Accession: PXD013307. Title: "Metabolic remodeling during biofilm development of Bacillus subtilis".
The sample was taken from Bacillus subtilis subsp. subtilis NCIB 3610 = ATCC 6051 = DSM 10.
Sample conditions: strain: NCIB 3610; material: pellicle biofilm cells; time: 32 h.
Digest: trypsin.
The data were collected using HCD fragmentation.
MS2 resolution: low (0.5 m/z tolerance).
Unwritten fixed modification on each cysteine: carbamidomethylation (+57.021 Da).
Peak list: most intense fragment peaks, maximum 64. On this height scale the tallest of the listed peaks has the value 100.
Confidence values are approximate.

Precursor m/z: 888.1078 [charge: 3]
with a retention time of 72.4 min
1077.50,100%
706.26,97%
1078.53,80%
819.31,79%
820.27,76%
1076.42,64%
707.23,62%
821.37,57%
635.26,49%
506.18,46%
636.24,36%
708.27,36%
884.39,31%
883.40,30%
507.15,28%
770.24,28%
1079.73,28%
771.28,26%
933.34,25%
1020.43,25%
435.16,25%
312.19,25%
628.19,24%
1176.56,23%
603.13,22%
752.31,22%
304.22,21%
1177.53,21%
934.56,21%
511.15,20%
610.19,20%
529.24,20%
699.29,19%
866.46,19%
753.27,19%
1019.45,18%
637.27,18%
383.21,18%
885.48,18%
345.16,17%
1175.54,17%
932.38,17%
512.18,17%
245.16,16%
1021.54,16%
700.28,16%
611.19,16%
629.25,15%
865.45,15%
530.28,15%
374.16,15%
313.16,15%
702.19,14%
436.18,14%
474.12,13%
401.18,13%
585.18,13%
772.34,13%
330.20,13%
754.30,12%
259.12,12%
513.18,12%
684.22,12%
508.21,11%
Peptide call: ESIAQVAAISAADEEVGSLVAEAM[+15.9949]ER 0.90
Modifications: oxidation on M24
Monoisotopic mass: 2661.2803 Da
Precursor error: +8.0 ppm
Intensity explained: 15%
Cleavages seen: 8 of 25
Protein match: 60 kDa chaperonin (G8IFP3)
Position in protein: 111-136
Protein's organism: Bacillus subtilis
Precursor neutral mass: 2661.302 Da
Residues whose order the peaks leave open: E1-I3, S10-M24, E25-R26
Matched peaks: {"304.22": "y2", "330.20": "b3", "401.18": "b4", "529.24": "b5", "628.19": "b6", "699.29": "b7", "770.24": "b8", "883.40": "b9", "383.21": "b4-H2O", "610.19": "b6-H2O", "752.31": "b8-H2O", "866.46": "b9-NH3", "511.15": "b5-H2O or y9²⁺"}